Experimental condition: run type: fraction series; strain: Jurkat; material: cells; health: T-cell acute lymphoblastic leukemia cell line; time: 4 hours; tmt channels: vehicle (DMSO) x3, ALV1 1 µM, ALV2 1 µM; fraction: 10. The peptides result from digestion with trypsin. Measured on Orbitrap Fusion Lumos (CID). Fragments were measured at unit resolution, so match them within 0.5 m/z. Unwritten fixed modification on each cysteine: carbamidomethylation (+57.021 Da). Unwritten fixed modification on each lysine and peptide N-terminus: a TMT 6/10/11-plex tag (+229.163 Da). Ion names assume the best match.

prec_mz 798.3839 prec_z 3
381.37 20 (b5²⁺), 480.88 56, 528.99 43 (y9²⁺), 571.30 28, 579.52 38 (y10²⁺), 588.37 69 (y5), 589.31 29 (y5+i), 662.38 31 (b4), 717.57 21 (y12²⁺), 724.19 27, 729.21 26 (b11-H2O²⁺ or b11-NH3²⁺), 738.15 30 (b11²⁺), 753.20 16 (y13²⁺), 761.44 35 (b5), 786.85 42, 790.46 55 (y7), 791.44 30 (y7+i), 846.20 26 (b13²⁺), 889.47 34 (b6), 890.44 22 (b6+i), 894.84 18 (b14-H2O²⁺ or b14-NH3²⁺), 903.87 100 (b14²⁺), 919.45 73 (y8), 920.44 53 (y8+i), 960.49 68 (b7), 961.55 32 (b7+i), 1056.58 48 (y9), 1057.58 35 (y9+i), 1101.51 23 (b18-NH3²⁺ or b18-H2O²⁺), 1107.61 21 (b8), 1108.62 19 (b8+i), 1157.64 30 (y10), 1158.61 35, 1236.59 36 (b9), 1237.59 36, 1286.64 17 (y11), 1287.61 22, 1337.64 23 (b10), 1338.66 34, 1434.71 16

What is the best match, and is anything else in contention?
1. SGQCVQAFETHESDINSVR - 0.99

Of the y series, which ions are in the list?
y5, y7, y8, y9, y10, y11, y12 and y13.

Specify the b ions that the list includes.
b4, b5, b6, b7, b8, b9, b10, b11, b13 and b14.